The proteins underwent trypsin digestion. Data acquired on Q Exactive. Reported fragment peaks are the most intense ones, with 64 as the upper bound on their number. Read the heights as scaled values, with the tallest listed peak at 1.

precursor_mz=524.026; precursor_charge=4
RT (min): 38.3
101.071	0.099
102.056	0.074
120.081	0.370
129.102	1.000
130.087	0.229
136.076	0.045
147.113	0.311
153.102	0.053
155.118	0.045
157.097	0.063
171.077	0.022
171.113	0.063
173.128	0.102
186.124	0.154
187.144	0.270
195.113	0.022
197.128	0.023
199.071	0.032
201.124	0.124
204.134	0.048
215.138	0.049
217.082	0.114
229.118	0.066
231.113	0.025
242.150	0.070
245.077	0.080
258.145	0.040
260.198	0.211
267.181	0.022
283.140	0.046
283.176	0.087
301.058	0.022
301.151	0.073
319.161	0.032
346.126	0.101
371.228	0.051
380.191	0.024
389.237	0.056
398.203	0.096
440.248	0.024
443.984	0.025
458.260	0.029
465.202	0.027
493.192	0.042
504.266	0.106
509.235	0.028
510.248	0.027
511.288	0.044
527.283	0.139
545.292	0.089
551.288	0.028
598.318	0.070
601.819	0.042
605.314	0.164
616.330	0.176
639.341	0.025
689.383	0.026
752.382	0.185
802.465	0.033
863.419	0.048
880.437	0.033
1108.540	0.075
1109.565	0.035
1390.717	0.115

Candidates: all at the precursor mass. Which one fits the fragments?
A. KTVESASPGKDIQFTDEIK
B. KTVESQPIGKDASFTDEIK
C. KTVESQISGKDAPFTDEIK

A, namely KTVESASPGKDIQFTDEIK. Compare the matched b and y ions: 12 for A, 8 for B and 8 for C.

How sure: firm
Matched peaks: Q immonium at 101.071 | E immonium at 102.056 | F immonium at 120.081 | y1-H2O at 129.102 | y1-NH3 at 130.087 | y1 at 147.113 | int(TV-CO) at 173.128 | int(GK) at 186.124 | int(ES-H2O) at 199.071 | int(TV) at 201.124 | int(ES) at 217.082 | int(VE) at 229.118 | int(IQ) at 242.150 | int(DE) at 245.077 | y2 at 260.198 | int(PGK) at 283.176 | int(GKD) at 301.151 | int(TDE) at 346.126 | y3-H2O at 371.228 | y3 at 389.237 | int(PGKD) at 398.203 | b4-H2O at 440.248 | b4 at 458.260 | int(FTDE) at 493.192 | y4 at 504.266 | int(PGKDI) at 511.288 | b5-H2O at 527.283 | b5 at 545.292 | b6-H2O at 598.318 | y5 at 605.314 | b6 at 616.330 | int(PGKDIQ) at 639.341 | y6 at 752.382 | y7-NH3 at 863.419 | y7 at 880.437 | y9 at 1108.540 | y12 at 1390.717